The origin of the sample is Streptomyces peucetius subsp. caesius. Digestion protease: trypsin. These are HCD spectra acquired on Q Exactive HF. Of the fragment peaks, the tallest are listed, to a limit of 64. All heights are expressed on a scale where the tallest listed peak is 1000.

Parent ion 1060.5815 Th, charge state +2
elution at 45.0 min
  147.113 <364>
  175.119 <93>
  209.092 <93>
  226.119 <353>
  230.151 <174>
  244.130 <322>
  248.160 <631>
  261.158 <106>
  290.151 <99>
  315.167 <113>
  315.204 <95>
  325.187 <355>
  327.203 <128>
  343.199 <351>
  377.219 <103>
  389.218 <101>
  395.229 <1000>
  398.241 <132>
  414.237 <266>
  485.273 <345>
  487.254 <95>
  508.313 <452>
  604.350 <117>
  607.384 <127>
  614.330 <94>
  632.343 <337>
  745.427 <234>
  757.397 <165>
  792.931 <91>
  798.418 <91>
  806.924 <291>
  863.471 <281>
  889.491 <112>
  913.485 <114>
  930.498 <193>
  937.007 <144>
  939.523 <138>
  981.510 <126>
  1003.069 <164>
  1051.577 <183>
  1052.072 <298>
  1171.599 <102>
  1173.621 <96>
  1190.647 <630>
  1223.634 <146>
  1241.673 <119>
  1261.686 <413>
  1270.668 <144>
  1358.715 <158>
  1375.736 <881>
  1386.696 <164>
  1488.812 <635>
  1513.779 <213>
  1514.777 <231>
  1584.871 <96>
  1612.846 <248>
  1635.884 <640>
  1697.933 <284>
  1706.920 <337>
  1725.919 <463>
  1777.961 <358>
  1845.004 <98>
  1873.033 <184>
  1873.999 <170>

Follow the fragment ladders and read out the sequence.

For the precursor at m/z 1060.5815 in charge state 2+, the neutral mass is 2119.148 Da.

y ions in order from the C-terminus, measured from water plus a proton (19.018):
y1 147.113: +128.095 = K
y2 248.160: +101.047 = T
y3 395.229: +147.069 = F
y4 508.313: +113.084 = L/I
y5 607.384: +99.071 = V
y ion 1190.647: +583.263 = an unassigned stretch
y ion 1261.686: +71.039 = A
y ion 1375.736: +114.050 = N
y ion 1488.812: +113.076 = L/I
y ion 1635.884: +147.072 = F
y ion 1706.920: +71.036 = A
y ion 1777.961: +71.041 = A
The last y ion falls 342.19 short of MH+, which corresponds to a gap that could be R + W

The b series goes from the N-terminus, and its starting value is a proton (1.007):
b2 244.130: +243.123 = a gap that could be D + K, or R + S
b3 343.199: +99.069 = V
b4 414.237: +71.038 = A
b5 485.273: +71.036 = A
b6 632.343: +147.070 = F
b7 745.427: +113.084 = L/I
b9 930.498: +185.071 = a gap that could be A + N, or G + Q
b ion 1513.779: +583.281 = an unassigned stretch
b ion 1612.846: +99.067 = V
b ion 1725.919: +113.073 = L/I
From the last b ion to the whole peptide (MH+, less water): 376.23 = an unassigned stretch

Combined: <243.123>VAAFLNA<583.281>VLFTK. These steps give only the mass of each gap. L is written for L/I.

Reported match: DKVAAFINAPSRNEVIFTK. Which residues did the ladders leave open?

DK accounts for the 243.123 gap (calc. 243.122).
PSRNE accounts for the 583.281 gap (calc. 583.271).
The peptide's calculated mass is 2119.143 Da.

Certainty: 99%
Matched peaks: y1+ at 147.113 | y2+ at 248.160 | y3+ at 395.229 | y4+ at 508.313 | y5+ at 607.384 | y10+ at 1190.647 | y11+ at 1261.686 | y12+ at 1375.736 | y13+ at 1488.812 | y14+ at 1635.884 | y15+ at 1706.920 | y16+ at 1777.961 | y16++ at 889.491 | y18++ at 1003.069 | b2+ at 244.130 | b3+ at 343.199 | b4+ at 414.237 | b5+ at 485.273 | b6+ at 632.343 | b7+ at 745.427 | b9+ at 930.498 | b14+ at 1513.779 | b14++ at 757.397 | b15+ at 1612.846 | b15++ at 806.924 | b16+ at 1725.919 | b16++ at 863.471 | b17++ at 937.007 | y2-H2O+ at 230.151 | y3-H2O+ at 377.219 | y10-NH3+ at 1173.621 | y12-NH3+ at 1358.715 | b2-H2O+ at 226.119 | b3-H2O+ at 325.187 | b6-H2O+ at 614.330 | b9-NH3+ at 913.485 | b15-NH3++ at 798.418 | a3+ at 315.204 | a6+ at 604.350 | a16+ at 1697.933 | precursor-H2O++ at 1051.577 | precursor-NH3++ at 1052.072 | FI internal at 261.158 | AAF internal at 290.151 | VAAF internal at 389.218 | b14+ iso1 at 1514.777